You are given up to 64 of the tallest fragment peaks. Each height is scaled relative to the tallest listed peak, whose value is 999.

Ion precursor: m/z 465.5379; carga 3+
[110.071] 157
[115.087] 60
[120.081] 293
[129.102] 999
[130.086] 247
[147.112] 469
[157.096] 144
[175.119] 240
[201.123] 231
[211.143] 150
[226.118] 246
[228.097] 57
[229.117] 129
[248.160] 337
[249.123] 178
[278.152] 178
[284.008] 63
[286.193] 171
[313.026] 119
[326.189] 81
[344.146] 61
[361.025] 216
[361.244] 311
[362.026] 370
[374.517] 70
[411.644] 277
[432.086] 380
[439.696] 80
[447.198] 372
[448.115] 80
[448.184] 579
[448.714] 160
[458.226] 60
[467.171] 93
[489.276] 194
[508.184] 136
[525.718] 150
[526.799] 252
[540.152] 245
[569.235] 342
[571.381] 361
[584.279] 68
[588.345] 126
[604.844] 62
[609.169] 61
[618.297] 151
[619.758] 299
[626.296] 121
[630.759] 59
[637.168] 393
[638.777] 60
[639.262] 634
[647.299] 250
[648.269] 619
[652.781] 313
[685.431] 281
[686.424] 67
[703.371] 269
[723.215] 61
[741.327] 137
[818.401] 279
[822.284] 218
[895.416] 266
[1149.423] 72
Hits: {"VGTSGDHDNSFMK": 0.99}
Molecular formula: C57H87N17O22S; Theoretical neutral mass: 1393.5932 Da; Precursor error: -1.0 ppm; Intensity explained: 34%; Observed mass: 1393.592 Da; Order taken from the database: G5-D6, N9-F11
What each peak is:
immonium H	110.071
immonium F	120.081
a2	129.102
y1-NH3	130.086
y1	147.112
b2	157.096
y2	278.152
y7^2	439.696
y9^2	525.718
y10^2	569.235
y11^2	619.758
y5	626.296
y12-H2O^2	639.262
y12^2	648.269
y6	741.327

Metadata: The biological source of the sample is Homo sapiens. Fragmentation type: HCD.